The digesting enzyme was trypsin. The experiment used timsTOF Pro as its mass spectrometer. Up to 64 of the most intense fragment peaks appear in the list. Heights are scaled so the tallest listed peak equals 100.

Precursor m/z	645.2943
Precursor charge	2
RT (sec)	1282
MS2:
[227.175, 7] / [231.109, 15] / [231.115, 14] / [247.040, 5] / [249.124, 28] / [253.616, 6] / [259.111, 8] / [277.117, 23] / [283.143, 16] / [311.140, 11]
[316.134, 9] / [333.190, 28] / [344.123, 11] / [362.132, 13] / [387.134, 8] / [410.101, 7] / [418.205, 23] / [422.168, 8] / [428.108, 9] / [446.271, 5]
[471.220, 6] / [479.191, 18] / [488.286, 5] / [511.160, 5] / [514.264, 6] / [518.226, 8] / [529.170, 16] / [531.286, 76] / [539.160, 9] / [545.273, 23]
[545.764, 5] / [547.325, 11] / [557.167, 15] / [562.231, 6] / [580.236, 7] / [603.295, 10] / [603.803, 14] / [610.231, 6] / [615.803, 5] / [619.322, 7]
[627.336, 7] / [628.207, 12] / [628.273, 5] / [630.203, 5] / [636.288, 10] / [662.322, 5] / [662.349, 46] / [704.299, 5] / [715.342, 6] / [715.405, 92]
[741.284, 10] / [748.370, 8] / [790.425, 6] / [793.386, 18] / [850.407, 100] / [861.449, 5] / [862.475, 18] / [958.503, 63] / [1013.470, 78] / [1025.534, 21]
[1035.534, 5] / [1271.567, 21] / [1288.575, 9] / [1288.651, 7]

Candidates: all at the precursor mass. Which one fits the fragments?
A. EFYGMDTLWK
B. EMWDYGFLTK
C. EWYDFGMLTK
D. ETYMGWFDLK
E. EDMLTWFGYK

EFYGMDTLWK, candidate A.

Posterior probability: 99%
Peak labels:
333.190 y2 +WK
446.271 y3 +L
547.325 y4 +T
662.349 y5 +D
793.386 y6 +M
850.407 y7 +G
1013.470 y8 +Y
277.117 b2 +EF
422.168 b3-H2O
479.191 b4-H2O
610.231 b5-H2O
249.124 a2
636.288 prec-H2O++